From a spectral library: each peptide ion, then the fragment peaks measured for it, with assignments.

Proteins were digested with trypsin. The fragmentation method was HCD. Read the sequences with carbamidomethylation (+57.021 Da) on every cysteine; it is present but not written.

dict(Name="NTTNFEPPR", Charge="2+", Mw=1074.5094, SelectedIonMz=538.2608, mz_values=[110.072,120.081,129.066,129.102,130.086,136.075,143.082,143.118,147.113,159.113,173.128,175.119,188.103,201.123,216.098,226.119,229.119,249.122,260.197,261.157,277.118,279.116,310.176,321.157,360.224,369.223,425.202,444.739,498.269,517.230,571.280,587.353,645.329,700.329,759.385,789.411,799.393,860.428,876.442,971.466], intensity_values=[10,25,5,24,8,25,5,9,27,6,100,12,9,21,12,5,7,15,12,9,15,8,35,5,5,30,5,6,6,7,9,4,12,7,12,7,12,19,50,5], assignment=["","imm(F)","","","","","","","","","","y1","a2","","b2","","","","","","","","","","","y3","","","y4","","","","y5","","y6","","","y7","",""])
Est. probability: 0.99